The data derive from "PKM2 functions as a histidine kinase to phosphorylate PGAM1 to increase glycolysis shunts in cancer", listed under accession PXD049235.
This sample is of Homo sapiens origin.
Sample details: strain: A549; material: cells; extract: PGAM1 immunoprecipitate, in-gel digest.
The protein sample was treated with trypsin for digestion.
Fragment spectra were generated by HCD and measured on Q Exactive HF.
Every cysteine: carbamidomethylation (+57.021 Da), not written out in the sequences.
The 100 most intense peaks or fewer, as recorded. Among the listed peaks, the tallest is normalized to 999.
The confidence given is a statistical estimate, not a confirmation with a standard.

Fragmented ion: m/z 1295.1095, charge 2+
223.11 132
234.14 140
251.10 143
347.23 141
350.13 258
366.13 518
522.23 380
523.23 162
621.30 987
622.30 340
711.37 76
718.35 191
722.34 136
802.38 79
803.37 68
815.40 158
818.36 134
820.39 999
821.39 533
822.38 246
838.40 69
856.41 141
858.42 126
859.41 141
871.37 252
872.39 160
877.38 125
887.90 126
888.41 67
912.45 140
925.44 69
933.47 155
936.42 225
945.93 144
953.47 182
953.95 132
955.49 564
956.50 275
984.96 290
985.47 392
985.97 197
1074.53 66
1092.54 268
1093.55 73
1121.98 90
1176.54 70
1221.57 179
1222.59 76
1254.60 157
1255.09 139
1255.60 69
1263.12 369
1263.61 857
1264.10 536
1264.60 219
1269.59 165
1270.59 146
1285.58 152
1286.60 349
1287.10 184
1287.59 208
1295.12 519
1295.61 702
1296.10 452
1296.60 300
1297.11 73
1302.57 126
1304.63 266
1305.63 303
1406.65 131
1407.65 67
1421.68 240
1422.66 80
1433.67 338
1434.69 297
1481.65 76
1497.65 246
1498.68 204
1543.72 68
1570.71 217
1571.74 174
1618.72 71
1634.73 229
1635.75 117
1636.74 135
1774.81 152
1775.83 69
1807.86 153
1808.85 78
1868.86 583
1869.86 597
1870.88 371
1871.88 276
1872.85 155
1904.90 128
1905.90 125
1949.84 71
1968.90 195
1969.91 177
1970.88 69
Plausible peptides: {"RSYDVPPPPM[Oxidation]EPDHPFYSNISK": 0.99}
Modified residues: oxidation on M10; Chemical formula: C117H169N29O36S; Calculated mass: 2588.2006 Da; Bond coverage: 13 of 21; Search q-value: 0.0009; Observed mass: 2588.204 Da; Residues the ladder does not order: R1-D4, P9-M10, P12-D13, Y17-N19, S21-K22
Assigned peaks: {"234.14": "y2", "347.23": "y3", "711.37": "y6", "858.42": "y7", "955.49": "y8", "1092.54": "y9", "1304.63": "y11", "1433.67": "y12", "1774.81": "y15", "887.90": "y15++", "936.42": "y16++", "1968.90": "y17", "984.96": "y17++", "522.23": "b4", "621.30": "b5", "718.35": "b6", "815.40": "b7", "912.45": "b8", "1285.58": "b11", "1497.65": "b13", "1634.73": "b14", "1121.98": "b19++", "1074.53": "y9-H2O", "1287.59": "y11-NH3", "1807.86": "y16-CH4SO", "1286.60": "prec-NH3++", "366.13": "SYD internal", "523.23": "b4 iso1", "622.30": "b5 iso1", "888.41": "y15++ iso1", "956.50": "y8 iso1", "985.47": "y17++ iso1", "985.97": "y17++ iso2", "1093.55": "y9 iso1", "1287.10": "prec-NH3++ iso1", "1305.63": "y11 iso1", "1434.69": "y12 iso1", "1808.85": "y16-CH4SO iso1", "1969.91": "y17 iso1"}